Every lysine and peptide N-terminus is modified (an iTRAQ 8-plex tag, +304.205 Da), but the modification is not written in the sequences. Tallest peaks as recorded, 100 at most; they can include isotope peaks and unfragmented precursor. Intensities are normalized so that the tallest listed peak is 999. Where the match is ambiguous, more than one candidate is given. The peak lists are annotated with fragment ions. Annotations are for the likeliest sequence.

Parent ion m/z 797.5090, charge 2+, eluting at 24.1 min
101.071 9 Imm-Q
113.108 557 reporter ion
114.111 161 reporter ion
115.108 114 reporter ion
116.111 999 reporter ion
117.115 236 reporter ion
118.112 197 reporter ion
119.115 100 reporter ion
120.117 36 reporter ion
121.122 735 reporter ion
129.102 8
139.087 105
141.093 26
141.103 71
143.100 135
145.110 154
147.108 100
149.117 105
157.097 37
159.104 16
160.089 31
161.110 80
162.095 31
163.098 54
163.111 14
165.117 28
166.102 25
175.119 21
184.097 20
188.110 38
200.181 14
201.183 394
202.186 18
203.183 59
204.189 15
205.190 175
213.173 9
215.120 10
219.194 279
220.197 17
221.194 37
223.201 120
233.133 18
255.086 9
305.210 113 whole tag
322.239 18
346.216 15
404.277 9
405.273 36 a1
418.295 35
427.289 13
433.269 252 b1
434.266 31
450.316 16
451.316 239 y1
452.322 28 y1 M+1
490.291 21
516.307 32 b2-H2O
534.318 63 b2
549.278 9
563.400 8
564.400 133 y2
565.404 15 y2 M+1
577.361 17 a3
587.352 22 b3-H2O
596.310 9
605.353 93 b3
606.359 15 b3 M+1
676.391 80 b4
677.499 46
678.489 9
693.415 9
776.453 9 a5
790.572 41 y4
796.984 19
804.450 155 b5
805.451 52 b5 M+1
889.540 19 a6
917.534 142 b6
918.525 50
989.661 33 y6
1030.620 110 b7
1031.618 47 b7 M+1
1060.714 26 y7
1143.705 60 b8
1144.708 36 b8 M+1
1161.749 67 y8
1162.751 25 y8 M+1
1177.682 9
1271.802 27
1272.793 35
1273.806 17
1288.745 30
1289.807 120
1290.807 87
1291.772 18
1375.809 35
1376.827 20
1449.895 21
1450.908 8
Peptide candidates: {"QTAAQLILK": "very strong"}
Mods: only the fixed ones; Matched intensity: 63%; Bonds covered: 8 of 8; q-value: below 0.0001; Neutral mass: 1593.003 Da; Order not fixed by the main ion series: none

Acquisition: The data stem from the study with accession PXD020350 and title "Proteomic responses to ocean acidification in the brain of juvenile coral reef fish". The sample under study is from Acanthochromis polyacanthus. Recorded for this sample: material: whole brain; time: juvenile, 5 weeks old; extract: protein, tryptic peptides, SCX fractionated; mixed channels: control and elevated CO2 (short-term, long-term, inter-generational) for sensitive and tolerant parental phenotypes. The protein sample was treated with trypsin for digestion. Which instrument? Q Exactive HF.